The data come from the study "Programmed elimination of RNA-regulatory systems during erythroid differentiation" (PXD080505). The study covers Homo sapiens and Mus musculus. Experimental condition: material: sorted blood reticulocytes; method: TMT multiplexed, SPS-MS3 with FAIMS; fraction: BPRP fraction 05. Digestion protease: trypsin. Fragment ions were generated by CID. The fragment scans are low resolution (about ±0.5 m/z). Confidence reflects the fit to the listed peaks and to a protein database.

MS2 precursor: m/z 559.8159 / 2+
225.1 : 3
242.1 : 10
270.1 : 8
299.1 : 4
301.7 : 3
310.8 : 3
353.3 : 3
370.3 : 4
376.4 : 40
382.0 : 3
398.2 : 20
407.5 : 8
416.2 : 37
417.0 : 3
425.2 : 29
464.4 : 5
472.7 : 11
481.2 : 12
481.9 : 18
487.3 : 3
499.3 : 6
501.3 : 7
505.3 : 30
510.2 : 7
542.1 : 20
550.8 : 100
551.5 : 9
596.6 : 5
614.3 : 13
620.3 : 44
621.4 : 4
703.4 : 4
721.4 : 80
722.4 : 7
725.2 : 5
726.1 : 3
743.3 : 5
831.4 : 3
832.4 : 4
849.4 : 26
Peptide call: VGIQTDEK[TMT6plex] 99%
Calculated monoisotopic mass: 1117.6182 Da; Bonds covered: 7 of 7; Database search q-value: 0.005; Protein: Glutathione reductase, mitochondrial (Gsr, P47791); Protein positions: 325-332; Organism: Mus musculus; Measured neutral mass: 1117.617 Da; Order not shown by the fragments: none
Explained peaks: y(1)+ (376.4), y(2)+ (505.3), y(3)+ (620.3), y(4)+ (721.4), y(5)+ (849.4), y(5)++ (425.2), y(6)++ (481.9), y(7)++ (510.2), b(3)+ (270.1), b(4)+ (398.2), b(5)+ (499.3), b(6)+ (614.3), b(7)+ (743.3), y(2)-H2O+ (487.3), y(4)-H2O+ (703.4), y(5)-H2O+ (831.4), y(5)-NH3+ (832.4), y(5)-H2O++ (416.2), y(6)-H2O++ (472.7), b(5)-H2O+ (481.2), a(3)+ (242.1), a(4)+ (370.3), prec-H2O++ (550.8), y(3)+ isotope (621.4), y(4)+ isotope (722.4)